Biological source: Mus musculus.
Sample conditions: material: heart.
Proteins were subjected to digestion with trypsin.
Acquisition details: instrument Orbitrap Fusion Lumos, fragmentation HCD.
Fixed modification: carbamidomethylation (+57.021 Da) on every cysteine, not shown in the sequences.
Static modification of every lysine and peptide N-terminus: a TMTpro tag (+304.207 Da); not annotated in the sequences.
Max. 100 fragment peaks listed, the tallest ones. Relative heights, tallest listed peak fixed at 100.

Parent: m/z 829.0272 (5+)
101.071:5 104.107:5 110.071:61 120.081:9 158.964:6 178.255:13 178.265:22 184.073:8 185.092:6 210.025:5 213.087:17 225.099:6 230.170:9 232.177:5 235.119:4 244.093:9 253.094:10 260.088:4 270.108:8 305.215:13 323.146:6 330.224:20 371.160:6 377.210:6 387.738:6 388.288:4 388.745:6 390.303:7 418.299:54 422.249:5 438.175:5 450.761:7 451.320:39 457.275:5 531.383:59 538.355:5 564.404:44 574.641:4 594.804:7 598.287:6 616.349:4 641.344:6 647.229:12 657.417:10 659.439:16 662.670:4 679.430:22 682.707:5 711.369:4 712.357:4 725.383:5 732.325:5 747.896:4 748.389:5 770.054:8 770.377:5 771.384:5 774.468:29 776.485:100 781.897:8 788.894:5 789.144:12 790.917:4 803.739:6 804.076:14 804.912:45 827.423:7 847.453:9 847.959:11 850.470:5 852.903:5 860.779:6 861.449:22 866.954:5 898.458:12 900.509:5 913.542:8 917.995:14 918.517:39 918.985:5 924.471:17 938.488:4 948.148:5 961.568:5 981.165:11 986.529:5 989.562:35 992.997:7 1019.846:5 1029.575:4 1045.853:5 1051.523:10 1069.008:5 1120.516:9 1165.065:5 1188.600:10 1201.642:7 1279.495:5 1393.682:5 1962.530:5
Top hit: unknown
Neutral mass: 4140.100 Da